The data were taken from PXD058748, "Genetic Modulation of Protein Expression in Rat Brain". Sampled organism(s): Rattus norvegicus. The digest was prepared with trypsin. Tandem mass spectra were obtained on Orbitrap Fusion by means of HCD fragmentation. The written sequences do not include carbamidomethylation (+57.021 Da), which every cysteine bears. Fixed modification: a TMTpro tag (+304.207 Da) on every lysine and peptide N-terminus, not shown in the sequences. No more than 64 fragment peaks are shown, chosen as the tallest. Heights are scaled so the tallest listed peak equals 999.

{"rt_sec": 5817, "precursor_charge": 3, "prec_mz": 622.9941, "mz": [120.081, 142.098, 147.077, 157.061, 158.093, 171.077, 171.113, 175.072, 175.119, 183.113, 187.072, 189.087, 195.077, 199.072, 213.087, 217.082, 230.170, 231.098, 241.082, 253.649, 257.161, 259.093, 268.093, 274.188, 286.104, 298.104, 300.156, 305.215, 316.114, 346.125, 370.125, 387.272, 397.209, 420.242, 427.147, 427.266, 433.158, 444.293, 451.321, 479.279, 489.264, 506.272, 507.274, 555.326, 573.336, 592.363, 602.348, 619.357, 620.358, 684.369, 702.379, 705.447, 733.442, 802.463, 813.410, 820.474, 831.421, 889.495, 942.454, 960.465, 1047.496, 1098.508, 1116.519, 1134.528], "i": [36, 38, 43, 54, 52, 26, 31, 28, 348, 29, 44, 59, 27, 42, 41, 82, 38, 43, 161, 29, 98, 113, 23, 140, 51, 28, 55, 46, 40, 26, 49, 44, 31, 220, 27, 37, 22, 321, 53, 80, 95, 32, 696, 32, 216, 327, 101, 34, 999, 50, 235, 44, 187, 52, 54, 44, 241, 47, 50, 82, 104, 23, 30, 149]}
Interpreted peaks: 175.12 (y1 +R), 274.19 (y2 +V), 387.27 (y3 +L), 444.29 (y4 +G), 573.34 (y5 +E), 702.38 (y6 +E), 831.42 (y7 +E), 960.47 (y8 +E), 1047.50 (y9 +S), 1134.53 (y10 +S), 420.24 (b1 +D), 507.27 (b2 +S), 620.36 (b3 +L), 733.44 (b4 +I), 820.47 (b5 +S), 158.09 (y1-NH3), 257.16 (y2-NH3), 427.27 (y4-NH3), 555.33 (y5-H2O), 684.37 (y6-H2O), 813.41 (y7-H2O), 942.45 (y8-H2O), 1116.52 (y10-H2O), 489.26 (b2-H2O), 602.35 (b3-H2O), 802.46 (b5-H2O), 889.50 (b6-H2O), 479.28 (a2), 592.36 (a3), 705.45 (a4), 147.08 (int SS-CO), 157.06 (int SS-H2O), 171.11 (int GL), 175.07 (int SS), 187.07 (int EG), 189.09 (int SE-CO), 199.07 (int SE-H2O), 217.08 (int SE), 231.10 (int EE-CO), 241.08 (int EE-H2O), 259.09 (int EE), 298.10 (int EEG-H2O), 300.16 (int EGL), 316.11 (int EEG), 346.13 (int SEE), 433.16 (int SSEE), 305.22 (whole tag)
Ranked matches:
1) DSLISSEEEEGLVR 0.99
PTMs: only the fixed ones
Elemental formula: C72[13C]7H132N18[15N]2O31
Theoretical neutral mass: 1865.9543 Da
Intensity explained: 91%
Backbone bonds with an ion: 13 of 13
Source protein: Metabotropic glutamate receptor 5 (Grm5, P31424)
Residues: 115-128
Taxon: Rattus norvegicus